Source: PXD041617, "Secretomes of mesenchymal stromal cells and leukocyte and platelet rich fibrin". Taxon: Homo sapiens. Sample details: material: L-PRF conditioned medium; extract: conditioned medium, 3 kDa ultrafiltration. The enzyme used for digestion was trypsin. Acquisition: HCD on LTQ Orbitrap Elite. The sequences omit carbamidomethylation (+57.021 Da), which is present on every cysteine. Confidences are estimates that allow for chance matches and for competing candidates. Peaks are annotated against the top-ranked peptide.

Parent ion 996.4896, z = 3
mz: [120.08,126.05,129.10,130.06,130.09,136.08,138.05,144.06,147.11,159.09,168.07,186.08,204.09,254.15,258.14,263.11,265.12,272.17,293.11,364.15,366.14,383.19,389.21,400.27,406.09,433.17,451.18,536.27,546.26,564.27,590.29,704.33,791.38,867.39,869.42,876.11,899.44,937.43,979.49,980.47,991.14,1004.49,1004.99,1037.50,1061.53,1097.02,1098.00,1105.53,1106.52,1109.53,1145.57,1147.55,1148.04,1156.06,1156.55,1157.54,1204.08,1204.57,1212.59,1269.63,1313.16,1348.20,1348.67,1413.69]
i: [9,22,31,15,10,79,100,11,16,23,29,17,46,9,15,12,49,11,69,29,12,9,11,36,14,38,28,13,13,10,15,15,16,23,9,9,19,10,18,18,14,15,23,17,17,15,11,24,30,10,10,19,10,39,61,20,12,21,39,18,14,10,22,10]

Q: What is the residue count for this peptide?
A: It contains 25 residues.

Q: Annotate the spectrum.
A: 147.11 -> y1 +K; 389.21 -> y3 +NQ; 590.29 -> y5 +SN; 704.33 -> y6 +N; 867.39 -> y7 +Y; 980.47 -> y8 +I; 1109.53 -> y9 +E; 979.49 -> y16²⁺; 1105.53 -> y18²⁺ +HD; 1156.06 -> y19²⁺ +T; 1212.59 -> y20²⁺ +L; 293.11 -> b2 +YE; 364.15 -> b3 +A; 451.18 -> b4 +S; 564.27 -> b5 +I; 1204.57 -> b11; 1004.49 -> b17²⁺; 129.10 -> y1-H2O; 130.09 -> y1-NH3; 258.14 -> y2-NH3; 1097.02 -> y18-NH3²⁺; 1147.55 -> y19-NH3²⁺; 1204.08 -> y20-NH3²⁺; 433.17 -> b4-H2O; 546.26 -> b5-H2O; 265.12 -> a2; 136.08 -> imm. Y; 1004.99 -> b17²⁺ M+1; 1156.55 -> y19²⁺ M+1

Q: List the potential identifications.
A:
1. YEASILTHDSSIRYLQ[Deamidated]EIYNSNNQK 90%